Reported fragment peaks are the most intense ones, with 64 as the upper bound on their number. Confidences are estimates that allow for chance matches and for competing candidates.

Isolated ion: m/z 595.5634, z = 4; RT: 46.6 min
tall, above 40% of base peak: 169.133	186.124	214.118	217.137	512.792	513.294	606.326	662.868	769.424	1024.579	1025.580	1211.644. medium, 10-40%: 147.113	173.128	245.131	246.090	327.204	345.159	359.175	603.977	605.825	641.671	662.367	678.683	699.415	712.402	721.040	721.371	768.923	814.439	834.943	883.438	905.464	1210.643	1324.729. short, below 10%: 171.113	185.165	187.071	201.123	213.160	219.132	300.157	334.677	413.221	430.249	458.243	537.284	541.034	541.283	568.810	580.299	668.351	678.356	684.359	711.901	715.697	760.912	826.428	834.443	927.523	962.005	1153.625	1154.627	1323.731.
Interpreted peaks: y5 (668.351) | y5(2+) (334.677) | y8 (883.438) | y14(3+) (537.284) | y15(3+) (580.299) | y16(2+) (905.464) | y16(3+) (603.977) | y17(2+) (962.005) | y17(3+) (641.671) | y18(3+) (684.359) | b2 (201.123) | y6-H2O (721.371) | a2 (173.128)
First choice: SLQQLAEERSQLLGSAHEVQR
Reliability: 0.90
Lower-ranked matches: -
Chemical formula: C99H167N33O35
Calculated monoisotopic mass: 2378.2302 Da
Share of listed intensity explained: 11%
Backbone bonds with an ion: 8 of 20
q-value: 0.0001
Measured neutral mass: 2378.224 Da
Residues the ladder does not order: S1-L2, E8-L13, G14-A16, H17-R21
Probably mixed in: IMNVIGEPIDERGPIK, 3+, precursor 594.33. Ions: y1 (147.113) | b2 (245.131) | b3 (359.175) | b4 (458.243) | y6 (699.415) | y7 (814.439) | y8 (927.523) | y9 (1024.579) | y10 (1153.625) | y11 (1210.643) | y12 (1323.731)

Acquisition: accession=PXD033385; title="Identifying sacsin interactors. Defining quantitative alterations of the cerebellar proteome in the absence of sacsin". Species listed for the study: Homo sapiens and Mus musculus. The peptides come from proteins digested with trypsin. Fragmentation by HCD.